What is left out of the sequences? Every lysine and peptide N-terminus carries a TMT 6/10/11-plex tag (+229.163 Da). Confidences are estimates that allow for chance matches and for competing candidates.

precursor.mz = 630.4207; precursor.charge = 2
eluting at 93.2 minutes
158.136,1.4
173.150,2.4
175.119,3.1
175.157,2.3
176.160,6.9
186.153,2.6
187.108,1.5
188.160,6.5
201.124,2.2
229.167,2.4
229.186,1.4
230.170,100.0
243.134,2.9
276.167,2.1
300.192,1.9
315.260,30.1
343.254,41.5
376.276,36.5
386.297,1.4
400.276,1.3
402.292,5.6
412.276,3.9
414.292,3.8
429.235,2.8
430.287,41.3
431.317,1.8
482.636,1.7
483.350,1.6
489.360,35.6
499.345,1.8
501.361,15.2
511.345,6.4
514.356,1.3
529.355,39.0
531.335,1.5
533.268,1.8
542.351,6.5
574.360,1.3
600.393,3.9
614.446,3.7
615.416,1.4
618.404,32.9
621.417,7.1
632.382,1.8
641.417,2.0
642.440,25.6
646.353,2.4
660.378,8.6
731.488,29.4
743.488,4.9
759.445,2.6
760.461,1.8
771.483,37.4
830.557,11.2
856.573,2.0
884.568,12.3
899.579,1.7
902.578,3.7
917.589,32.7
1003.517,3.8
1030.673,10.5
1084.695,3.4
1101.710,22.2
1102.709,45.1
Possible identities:
1. LSVIELK, near certain
Modifications: only the fixed ones; Elemental formula: C53[13C]8H108N10[15N]2O15; Monoisotopic mass: 1258.8266 Da; Precursor error: +0.2 ppm; Protein match: Glutathione S transferase O3 (GstO3, Q9VSL2); Taxon: Drosophila melanogaster; Measured neutral mass: 1258.827 Da
Peak identities: 187.108 = internal SV, 230.170 = intact tag, 243.134 = internal IE, 300.192 = internal SVI, 315.260 = a1, 343.254 = b1, 376.276 = y1, 402.292 = a2, 412.276 = b2-H2O, 429.235 = internal SVIE, 430.287 = b2, 489.360 = y2, 501.361 = a3, 511.345 = b3-H2O, 529.355 = b3, 600.393 = y3-H2O, 614.446 = a4, 618.404 = y3, 621.417 = prec-H2O^2, 642.440 = b4, 731.488 = y4, 743.488 = a5, 771.483 = b5, 830.557 = y5, 856.573 = a6, 884.568 = b6, 899.579 = y6-H2O, 917.589 = y6

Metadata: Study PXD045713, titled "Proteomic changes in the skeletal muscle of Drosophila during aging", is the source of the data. Source species: Drosophila melanogaster. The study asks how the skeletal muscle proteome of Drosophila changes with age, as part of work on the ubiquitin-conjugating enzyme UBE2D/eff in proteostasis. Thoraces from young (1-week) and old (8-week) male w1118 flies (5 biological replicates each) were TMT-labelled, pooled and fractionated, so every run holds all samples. Recorded for this sample: run type: fraction series; strain: w1118; material: thorax (skeletal muscle), male; mixed conditions: age 1 week and 8 weeks; fraction: 7. Cleaved with trypsin. Fragment spectra were generated by HCD and measured on Orbitrap Fusion.